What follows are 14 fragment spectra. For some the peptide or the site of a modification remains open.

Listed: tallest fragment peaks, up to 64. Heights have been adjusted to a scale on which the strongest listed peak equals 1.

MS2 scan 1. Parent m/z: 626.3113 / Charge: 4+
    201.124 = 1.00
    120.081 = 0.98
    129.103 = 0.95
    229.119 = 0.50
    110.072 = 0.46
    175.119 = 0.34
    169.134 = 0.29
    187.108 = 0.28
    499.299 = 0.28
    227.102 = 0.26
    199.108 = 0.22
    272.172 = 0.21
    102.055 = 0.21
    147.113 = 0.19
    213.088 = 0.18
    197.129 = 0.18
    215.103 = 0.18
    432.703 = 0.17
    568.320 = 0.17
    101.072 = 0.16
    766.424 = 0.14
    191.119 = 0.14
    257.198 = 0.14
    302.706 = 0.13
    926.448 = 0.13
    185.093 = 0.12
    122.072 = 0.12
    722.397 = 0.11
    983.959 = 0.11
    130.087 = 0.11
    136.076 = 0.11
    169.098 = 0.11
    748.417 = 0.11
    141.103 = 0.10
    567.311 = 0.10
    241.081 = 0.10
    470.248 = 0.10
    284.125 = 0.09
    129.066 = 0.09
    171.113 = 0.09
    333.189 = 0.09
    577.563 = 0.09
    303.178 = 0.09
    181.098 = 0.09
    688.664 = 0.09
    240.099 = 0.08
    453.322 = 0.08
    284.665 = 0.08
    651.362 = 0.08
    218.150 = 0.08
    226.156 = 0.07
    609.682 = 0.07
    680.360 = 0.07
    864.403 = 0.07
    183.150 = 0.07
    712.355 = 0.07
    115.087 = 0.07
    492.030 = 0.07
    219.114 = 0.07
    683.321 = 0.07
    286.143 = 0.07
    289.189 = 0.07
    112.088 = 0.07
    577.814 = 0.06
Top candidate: unknown

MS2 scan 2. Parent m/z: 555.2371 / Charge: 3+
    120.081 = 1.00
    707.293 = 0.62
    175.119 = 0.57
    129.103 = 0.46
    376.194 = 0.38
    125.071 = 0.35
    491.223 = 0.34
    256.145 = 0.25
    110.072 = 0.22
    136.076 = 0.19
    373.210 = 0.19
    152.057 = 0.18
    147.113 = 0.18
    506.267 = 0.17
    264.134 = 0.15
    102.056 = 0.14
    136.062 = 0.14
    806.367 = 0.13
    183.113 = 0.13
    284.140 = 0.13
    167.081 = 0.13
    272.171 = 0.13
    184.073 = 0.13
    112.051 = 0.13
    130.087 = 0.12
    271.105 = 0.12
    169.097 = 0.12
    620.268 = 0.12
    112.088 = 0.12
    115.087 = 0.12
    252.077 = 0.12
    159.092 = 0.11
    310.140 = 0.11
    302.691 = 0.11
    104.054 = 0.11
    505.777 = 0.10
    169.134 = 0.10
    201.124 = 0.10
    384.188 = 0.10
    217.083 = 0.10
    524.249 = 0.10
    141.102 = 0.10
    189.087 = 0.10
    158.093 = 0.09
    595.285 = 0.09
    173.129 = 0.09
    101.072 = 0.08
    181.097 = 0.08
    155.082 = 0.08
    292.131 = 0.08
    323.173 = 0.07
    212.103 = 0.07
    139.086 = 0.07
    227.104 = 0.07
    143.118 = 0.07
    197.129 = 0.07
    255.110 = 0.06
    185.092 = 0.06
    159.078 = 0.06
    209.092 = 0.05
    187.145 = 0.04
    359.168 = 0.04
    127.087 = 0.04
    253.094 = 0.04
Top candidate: NS[+79.9663]SLASAFVSEDSNR
Assignment confidence: 60%
Also possible: NSSLAS[+79.9663]AFVSEDSNR (20%); NSS[+79.9663]LASAFVSEDSNR (15%)
Peak labels under the best match: E immonium 102.056; R-NH3 immonium 112.088; F immonium 120.081; y1-NH3 158.093; y1 175.119; b2-H3PO4 184.073; b3-H3PO4 271.105; y3-NH3 359.168; y3 376.194; b4-H3PO4 384.188; y4 491.223; y5 620.268; y6 707.293; y7 806.367

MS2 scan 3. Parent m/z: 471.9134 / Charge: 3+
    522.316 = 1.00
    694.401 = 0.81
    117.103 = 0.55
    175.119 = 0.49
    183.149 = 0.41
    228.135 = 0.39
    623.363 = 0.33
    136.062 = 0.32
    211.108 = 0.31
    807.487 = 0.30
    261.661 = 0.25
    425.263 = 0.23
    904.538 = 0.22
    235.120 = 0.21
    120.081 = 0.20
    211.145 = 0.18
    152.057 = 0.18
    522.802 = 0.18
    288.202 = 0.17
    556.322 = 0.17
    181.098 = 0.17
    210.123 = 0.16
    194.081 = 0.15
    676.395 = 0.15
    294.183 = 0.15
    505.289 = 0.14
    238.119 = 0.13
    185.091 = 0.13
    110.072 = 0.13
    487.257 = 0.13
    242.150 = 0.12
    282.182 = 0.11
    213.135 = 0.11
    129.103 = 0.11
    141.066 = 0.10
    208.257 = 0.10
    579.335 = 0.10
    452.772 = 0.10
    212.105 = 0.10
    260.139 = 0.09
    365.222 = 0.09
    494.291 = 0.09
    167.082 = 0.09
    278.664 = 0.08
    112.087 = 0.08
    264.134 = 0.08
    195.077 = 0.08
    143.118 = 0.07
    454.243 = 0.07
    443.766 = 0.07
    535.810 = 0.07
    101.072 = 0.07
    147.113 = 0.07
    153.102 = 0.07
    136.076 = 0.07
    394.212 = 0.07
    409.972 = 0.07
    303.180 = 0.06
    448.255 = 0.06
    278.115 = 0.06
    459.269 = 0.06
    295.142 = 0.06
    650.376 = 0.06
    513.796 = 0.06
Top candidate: VQTT[+79.9663]PLATPHLR
Assignment confidence: 95%
Explained intensity: 59% | Bonds covered: 9 of 11
Peak labels: Q immonium 101.072; H immonium 110.072; R-NH3 immonium 112.087; y1 175.119; PL-CO internal 183.149; b2-H2O 210.123; b2-NH3 211.108; PL internal 211.145; y3 2+ 213.135; b2 228.135; PH internal 235.120; y4 2+ 261.661; PLA internal 282.182; y2 288.202; y5-H2O 2+ 303.180; y3 425.263; y8-H2O 2+ 443.766; y8 2+ 452.772; y9-H3PO4 2+ 494.291; y4-NH3 505.289; y4 522.316; y5 623.363; y6-H2O 676.395; y6 694.401; y7 807.487; y8 904.538

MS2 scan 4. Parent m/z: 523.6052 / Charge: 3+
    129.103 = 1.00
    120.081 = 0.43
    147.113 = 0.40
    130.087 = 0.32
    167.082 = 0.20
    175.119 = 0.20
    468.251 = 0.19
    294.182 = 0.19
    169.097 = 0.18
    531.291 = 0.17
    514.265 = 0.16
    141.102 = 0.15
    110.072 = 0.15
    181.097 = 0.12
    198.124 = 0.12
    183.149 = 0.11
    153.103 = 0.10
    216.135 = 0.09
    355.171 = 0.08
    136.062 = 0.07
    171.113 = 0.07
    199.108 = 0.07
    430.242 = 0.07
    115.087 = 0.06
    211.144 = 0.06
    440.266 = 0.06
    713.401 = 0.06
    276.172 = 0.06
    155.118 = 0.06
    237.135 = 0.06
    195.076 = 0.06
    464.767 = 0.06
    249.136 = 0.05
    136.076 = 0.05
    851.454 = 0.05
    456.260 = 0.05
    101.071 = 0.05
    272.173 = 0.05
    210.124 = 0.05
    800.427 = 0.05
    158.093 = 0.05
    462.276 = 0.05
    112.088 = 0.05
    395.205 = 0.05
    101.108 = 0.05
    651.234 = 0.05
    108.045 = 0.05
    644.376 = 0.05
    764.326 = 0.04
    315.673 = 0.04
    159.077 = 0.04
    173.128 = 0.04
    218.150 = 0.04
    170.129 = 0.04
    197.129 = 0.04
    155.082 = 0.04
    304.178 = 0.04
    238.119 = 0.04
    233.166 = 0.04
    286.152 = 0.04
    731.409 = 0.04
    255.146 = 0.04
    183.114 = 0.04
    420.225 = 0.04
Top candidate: not identified

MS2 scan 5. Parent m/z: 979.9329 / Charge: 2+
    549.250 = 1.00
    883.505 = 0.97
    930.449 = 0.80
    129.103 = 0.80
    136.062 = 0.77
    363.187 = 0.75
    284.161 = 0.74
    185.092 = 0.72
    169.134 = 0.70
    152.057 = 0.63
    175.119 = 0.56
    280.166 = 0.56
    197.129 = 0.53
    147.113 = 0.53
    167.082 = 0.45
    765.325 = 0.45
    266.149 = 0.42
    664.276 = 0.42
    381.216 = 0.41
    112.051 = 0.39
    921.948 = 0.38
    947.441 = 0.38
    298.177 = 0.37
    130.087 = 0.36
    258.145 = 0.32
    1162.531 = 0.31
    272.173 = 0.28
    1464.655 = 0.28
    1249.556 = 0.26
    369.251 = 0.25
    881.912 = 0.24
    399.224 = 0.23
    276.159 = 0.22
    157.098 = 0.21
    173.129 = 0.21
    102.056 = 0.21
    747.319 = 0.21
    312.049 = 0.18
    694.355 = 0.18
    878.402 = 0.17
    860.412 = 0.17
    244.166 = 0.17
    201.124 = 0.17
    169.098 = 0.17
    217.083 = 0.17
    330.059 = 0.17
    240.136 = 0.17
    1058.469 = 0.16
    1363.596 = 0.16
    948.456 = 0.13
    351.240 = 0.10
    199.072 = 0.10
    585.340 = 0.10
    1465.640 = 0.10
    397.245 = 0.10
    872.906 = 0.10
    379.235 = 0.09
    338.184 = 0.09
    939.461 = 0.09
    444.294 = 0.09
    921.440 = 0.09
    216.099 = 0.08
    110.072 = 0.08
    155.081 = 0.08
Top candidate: VPSLTNSSQS[+79.9663]ITDGESEK
Assignment confidence: 80%
Also possible: VPSLTNSS[+79.9663]QSITDGESEK (15%)
Peak labels under the best match: E immonium 102.056; y1-H2O 129.103; y1-NH3 130.087; y1 147.113; PS-CO internal 157.098; PS-H2O internal 167.082; a2 169.134; SL-CO internal 173.129; PS internal 185.092; b2 197.129; TD-H2O internal 199.072; SL internal 201.124; TN internal 216.099; TD internal 217.083; y2-H2O 258.145; b3-H2O 266.149; y2 276.159; PSL-H2O internal 280.166; b3 284.161; PSL internal 298.177; y3 363.187; a4 369.251; b4-H2O 379.235; b4 397.245; PSLT internal 399.224; y5 549.250; y6 664.276; y7-H2O 747.319; y7 765.325; y8 878.402; y9-H3PO4 947.441; y9-H3PO4 iso1 948.456; y11-H3PO4 1162.531; y12-H3PO4 1249.556; y13-H3PO4 1363.596; y14-H3PO4 1464.655; y14-H3PO4 iso1 1465.640

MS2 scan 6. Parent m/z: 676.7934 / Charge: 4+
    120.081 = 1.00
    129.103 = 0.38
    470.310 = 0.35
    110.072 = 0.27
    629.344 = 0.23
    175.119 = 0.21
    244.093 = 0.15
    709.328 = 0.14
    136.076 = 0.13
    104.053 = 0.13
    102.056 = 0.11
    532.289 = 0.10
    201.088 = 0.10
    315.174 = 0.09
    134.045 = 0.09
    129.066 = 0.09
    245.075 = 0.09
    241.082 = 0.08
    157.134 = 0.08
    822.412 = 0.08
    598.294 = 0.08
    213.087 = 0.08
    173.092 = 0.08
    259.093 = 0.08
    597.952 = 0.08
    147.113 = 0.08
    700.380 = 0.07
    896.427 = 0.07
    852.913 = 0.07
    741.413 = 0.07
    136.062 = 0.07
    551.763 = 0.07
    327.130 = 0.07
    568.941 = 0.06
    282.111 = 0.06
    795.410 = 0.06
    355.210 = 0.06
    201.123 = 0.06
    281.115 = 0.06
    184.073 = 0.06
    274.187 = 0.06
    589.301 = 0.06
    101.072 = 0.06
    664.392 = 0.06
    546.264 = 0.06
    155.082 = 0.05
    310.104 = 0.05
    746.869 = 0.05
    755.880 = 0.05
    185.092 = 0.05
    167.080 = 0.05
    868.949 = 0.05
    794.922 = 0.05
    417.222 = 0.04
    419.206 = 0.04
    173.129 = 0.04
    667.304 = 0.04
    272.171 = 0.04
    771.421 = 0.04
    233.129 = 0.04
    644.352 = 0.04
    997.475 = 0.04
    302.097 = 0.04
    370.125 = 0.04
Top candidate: no reliable match

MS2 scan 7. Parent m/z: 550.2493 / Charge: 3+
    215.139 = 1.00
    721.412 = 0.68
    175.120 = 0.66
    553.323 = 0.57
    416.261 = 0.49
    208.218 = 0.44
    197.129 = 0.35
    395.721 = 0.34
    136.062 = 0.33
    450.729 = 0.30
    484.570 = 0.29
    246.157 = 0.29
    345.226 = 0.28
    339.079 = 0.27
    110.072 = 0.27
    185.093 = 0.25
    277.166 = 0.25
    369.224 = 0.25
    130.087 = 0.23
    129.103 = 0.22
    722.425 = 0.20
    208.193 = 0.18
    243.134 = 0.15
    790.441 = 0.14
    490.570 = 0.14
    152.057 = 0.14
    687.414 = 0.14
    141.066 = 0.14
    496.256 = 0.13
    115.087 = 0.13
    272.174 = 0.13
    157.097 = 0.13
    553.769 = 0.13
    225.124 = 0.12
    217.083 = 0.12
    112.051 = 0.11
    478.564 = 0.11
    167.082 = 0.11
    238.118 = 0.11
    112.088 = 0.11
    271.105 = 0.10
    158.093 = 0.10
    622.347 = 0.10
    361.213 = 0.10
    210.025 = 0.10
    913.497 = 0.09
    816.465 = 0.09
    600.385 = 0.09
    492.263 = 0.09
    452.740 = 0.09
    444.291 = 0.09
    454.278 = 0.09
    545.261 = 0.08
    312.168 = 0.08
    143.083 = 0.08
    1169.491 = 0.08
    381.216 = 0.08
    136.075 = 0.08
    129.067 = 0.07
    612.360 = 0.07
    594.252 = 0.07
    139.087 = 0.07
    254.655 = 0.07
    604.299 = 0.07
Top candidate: ELTTDSNS[+79.9663]PAHAVAR
Assignment confidence: 99%
Explained intensity: 51% | Bonds covered: 7 of 14
Peak labels: H immonium 110.072; R-NH3 immonium 112.088; y1-NH3 158.093; y1 175.120; a2 215.139; TD internal 217.083; b2-H2O 225.124; b2 243.134; y2 246.157; y5 2+ 277.166; y3 345.226; y7 2+ 361.213; y8-H3PO4 2+ 395.721; y4 416.261; y9-H3PO4 2+ 452.740; y10-H3PO4 2+ 496.256; y5 553.323; y11-H3PO4 2+ 553.769; y11-NH3 2+ 594.252; y12-H3PO4 2+ 604.299; y7 721.412; y7 iso1 722.425; y8-H3PO4 790.441

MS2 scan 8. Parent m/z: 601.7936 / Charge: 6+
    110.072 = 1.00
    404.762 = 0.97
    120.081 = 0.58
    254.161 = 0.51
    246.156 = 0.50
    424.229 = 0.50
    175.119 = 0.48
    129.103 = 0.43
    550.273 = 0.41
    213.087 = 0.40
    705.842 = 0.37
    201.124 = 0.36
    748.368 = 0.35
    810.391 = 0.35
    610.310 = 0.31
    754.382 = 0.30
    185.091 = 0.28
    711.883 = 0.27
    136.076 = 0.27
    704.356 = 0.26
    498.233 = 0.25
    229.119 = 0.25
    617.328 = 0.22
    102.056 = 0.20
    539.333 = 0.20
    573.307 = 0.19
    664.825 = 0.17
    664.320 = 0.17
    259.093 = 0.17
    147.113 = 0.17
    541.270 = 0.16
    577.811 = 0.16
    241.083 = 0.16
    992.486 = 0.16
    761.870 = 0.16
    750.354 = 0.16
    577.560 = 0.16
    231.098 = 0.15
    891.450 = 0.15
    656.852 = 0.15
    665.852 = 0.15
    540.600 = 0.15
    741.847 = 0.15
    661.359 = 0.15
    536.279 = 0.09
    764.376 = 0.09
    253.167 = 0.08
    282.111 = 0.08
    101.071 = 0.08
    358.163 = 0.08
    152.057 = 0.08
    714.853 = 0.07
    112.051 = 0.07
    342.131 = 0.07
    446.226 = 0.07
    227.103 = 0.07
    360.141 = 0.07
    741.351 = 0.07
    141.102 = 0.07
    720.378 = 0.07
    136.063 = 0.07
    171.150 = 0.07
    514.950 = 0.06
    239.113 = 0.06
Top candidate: no confident match

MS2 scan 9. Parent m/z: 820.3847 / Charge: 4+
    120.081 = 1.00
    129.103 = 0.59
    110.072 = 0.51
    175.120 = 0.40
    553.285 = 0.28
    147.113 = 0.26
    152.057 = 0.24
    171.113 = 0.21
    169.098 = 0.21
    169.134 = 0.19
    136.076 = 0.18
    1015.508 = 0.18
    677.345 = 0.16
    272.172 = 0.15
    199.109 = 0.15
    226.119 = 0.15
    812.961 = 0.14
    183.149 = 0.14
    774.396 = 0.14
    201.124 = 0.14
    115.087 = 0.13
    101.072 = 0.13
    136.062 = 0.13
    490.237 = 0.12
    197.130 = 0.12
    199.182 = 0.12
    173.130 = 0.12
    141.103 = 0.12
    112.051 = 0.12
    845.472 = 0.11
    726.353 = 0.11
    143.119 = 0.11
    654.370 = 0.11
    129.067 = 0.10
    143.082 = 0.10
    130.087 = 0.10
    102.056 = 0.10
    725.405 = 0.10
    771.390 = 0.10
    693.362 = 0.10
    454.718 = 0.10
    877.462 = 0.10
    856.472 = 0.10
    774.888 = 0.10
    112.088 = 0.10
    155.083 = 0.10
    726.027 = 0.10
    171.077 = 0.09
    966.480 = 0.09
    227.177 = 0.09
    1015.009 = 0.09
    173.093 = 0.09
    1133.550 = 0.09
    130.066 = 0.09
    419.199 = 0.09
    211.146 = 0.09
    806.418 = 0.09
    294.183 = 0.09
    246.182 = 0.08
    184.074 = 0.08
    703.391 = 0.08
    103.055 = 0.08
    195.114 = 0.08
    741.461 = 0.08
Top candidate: none found

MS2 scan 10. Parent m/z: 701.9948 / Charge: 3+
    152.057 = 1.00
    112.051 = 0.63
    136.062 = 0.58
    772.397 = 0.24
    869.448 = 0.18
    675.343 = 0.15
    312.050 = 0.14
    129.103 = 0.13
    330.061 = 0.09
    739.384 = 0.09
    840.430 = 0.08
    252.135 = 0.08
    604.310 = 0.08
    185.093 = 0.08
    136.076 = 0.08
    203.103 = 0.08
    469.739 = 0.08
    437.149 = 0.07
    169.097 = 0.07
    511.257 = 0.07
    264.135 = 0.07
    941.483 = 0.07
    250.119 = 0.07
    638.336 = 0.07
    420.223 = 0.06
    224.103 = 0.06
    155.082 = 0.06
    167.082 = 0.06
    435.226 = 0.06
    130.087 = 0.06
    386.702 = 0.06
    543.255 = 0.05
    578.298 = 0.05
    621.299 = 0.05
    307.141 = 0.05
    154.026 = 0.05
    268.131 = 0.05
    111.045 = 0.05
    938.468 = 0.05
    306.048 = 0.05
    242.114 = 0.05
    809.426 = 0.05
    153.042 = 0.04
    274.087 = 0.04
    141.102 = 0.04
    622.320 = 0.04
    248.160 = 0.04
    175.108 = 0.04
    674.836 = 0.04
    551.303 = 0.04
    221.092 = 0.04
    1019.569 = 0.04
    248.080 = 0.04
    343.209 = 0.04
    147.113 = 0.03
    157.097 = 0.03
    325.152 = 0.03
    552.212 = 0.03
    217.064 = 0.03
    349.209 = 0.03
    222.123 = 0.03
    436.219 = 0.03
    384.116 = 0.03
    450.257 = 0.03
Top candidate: no peptide assigned

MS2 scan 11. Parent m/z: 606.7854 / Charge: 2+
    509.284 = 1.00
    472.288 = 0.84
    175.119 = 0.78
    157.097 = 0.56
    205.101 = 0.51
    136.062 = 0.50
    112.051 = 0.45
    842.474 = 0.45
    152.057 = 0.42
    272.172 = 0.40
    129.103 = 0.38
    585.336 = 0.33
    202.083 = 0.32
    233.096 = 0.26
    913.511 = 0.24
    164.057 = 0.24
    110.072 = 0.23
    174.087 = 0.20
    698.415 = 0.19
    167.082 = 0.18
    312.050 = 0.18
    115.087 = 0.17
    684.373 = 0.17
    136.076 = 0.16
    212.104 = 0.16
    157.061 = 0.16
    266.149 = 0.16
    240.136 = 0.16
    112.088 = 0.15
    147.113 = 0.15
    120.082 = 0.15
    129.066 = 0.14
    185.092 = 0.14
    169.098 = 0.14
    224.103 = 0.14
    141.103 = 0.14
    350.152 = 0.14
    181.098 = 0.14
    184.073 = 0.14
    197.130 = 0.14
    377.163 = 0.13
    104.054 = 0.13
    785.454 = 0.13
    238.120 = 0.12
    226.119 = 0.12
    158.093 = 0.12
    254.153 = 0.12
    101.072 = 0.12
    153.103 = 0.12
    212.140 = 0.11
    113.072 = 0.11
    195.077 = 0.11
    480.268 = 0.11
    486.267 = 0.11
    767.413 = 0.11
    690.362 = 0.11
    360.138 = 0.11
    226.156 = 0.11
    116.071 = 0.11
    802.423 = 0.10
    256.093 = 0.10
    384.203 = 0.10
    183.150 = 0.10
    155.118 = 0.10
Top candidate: NSAGSIVS[+79.9663]IER
Assignment confidence: 98%
Explained intensity: 23% | Bonds covered: 2 of 10
Peak labels: R-NH3 immonium 112.088; y1-NH3 158.093; a2 174.087; y1 175.119; b2-H2O 184.073; b2 202.083; b3-NH3 256.093; y4-H3PO4 486.267; y5-H3PO4 585.336; y6-H3PO4 698.415; y7-H3PO4 785.454; y8-H3PO4 842.474; y9-H3PO4 913.511

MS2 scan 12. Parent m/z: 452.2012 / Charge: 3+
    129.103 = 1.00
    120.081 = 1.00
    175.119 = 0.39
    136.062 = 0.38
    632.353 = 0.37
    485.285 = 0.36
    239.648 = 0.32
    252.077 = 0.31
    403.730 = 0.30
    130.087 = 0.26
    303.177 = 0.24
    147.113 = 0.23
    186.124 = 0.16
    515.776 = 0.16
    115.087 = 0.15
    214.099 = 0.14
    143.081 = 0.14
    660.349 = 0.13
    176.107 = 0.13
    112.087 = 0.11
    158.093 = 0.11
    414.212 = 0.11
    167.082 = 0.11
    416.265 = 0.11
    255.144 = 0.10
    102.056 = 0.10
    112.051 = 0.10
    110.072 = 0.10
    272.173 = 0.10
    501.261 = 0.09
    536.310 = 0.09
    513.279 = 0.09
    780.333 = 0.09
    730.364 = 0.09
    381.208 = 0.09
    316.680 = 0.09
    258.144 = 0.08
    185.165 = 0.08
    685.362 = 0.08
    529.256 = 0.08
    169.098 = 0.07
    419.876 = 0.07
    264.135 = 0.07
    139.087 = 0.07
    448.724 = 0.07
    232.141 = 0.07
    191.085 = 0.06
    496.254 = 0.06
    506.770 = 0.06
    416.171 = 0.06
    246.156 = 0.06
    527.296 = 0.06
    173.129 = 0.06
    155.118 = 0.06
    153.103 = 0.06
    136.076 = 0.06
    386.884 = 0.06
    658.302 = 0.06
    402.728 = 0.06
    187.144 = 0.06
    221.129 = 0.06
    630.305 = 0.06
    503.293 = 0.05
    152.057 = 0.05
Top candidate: KGS[+79.9663]SGKFS[+79.9663]LAGR
Assignment confidence: 60%
Also possible: KGSS[+79.9663]GKFS[+79.9663]LAGR (40%)
Peak labels under the best match: R-NH3 immonium 112.087; F immonium 120.081; y1-NH3 158.093; b2-NH3 169.098; y1 175.119; b2 186.124; y2 232.141; b3-H3PO4 255.144; y3 303.177; y6-H3PO4 2+ 316.680; y4 416.265; y5-H3PO4 485.285; b6-H3PO4 527.296; y6-H3PO4 632.353

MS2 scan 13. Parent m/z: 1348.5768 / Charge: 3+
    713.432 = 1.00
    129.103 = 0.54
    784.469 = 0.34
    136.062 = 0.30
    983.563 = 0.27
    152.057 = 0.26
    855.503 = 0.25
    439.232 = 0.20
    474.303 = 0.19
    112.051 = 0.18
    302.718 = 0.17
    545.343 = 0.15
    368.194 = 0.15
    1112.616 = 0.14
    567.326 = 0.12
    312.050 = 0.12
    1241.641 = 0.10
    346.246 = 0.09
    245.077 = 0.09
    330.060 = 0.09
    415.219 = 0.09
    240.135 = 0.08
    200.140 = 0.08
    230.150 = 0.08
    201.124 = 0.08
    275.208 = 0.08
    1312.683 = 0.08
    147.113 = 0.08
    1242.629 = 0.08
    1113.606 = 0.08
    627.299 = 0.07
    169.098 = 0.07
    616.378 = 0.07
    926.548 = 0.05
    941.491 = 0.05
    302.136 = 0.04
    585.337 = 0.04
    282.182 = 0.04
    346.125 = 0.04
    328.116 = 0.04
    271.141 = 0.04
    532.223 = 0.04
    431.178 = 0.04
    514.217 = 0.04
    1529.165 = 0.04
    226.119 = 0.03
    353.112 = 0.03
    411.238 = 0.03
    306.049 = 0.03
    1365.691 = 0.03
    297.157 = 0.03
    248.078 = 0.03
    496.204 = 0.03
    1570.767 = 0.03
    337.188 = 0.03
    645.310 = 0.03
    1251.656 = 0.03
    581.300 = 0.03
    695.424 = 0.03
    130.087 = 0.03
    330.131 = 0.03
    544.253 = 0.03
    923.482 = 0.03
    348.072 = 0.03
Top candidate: unidentified

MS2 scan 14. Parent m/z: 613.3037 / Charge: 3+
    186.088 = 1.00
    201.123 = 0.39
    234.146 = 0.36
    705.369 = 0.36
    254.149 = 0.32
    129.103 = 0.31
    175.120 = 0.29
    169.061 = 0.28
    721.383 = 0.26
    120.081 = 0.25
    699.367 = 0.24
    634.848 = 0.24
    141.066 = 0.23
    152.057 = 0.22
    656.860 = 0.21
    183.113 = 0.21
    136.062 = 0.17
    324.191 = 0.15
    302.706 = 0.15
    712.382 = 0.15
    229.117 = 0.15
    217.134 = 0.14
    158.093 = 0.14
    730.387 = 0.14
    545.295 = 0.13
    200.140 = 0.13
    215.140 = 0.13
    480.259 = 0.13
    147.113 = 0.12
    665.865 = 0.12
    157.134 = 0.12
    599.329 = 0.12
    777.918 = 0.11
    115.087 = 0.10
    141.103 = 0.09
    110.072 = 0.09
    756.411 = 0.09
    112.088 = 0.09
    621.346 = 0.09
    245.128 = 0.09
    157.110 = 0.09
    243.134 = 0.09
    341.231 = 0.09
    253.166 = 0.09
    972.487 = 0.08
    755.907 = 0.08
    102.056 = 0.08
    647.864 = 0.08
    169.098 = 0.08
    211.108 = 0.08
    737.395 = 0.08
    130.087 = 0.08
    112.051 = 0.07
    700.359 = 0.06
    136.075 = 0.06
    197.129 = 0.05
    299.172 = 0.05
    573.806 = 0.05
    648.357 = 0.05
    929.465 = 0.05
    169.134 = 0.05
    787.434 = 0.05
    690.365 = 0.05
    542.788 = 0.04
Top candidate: ANIEALRPTS[+79.9663]PQSFAR
Assignment confidence: 90%
Also possible: ANIEALRPT[+79.9663]SPQSFAR (5%)
Explained intensity: 37% | Bonds covered: 5 of 15
Peak labels under the best match: E immonium 102.056; R-NH3 immonium 112.088; F immonium 120.081; y1-H2O 157.110; a2 158.093; b2-NH3 169.061; y1 175.120; b2 186.088; b3 299.172; ALR internal 341.231; y4 480.259; y11-H3PO4 2+ 621.346; y12-H3PO4 2+ 656.860; y6 705.369; y13-H3PO4 2+ 721.383; y14-H3PO4 2+ 777.918; y9-H3PO4 972.487

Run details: Taxon: Neurospora crassa. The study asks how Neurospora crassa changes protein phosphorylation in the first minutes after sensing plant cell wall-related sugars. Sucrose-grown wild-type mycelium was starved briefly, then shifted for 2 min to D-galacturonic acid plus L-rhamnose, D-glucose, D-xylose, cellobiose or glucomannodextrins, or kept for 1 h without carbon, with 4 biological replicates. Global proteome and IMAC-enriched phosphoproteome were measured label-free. Measurements were performed with Q Exactive as the instrument.